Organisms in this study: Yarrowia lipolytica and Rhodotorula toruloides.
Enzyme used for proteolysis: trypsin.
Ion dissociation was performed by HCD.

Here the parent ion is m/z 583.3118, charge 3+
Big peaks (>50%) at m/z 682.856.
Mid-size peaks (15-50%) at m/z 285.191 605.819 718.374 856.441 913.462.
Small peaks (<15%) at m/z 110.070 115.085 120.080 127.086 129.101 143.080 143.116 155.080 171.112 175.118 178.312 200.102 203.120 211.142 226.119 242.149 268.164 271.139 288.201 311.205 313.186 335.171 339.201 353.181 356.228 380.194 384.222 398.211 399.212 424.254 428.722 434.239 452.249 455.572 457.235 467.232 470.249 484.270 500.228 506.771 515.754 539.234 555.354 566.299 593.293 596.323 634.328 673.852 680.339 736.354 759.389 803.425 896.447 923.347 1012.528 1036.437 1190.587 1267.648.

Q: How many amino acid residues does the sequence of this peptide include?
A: The peptide is 19 residues long.

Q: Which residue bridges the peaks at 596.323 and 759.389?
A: A difference of 163.066 is observed; it matches tyrosine (Y), residue mass 163.063.

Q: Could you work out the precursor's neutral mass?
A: From (m/z − 1.00728) × 3 we get 1746.914 Da.

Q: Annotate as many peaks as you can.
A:
H immonium: 110.070
a(2): 115.085
int. PG-CO: 127.086
b(2): 143.080
int. GL-CO: 143.116
int. PG: 155.080
int. GL: 171.112
y(1): 175.118
b(3): 200.102
int. APG: 226.119
int. AGL: 242.149
a(4): 285.191
b(4): 313.186
int. GLAP: 339.201
int. PGPT: 353.181
a(5): 356.228
y(7)^2+: 380.194
b(5): 384.222
y(8)^2+: 428.722
int. PGPTV: 452.249
y(9)^2+: 457.235
y(10)^2+: 506.771
y(6): 596.323
y(12)^2+: 605.819
y(13)^2+: 634.328
y(14)-H2O^2+: 673.852
y(14)^2+: 682.856
y(15)^2+: 718.374
y(7): 759.389
y(17)^2+: 803.425
y(8): 856.441
y(9)-NH3: 896.447
y(9): 913.462
y(10): 1012.528
y(13): 1267.648

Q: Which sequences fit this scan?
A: {"AAGLAPGPTVGPYGGGLHR": "99%"}

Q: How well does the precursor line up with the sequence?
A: The mass error is -1.7 ppm, as the calculated m/z is 583.3128.

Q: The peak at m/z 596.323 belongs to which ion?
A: m/z 596.323 corresponds to y(6), i.e. the last 6 residues (GGGLHR), charge 1+.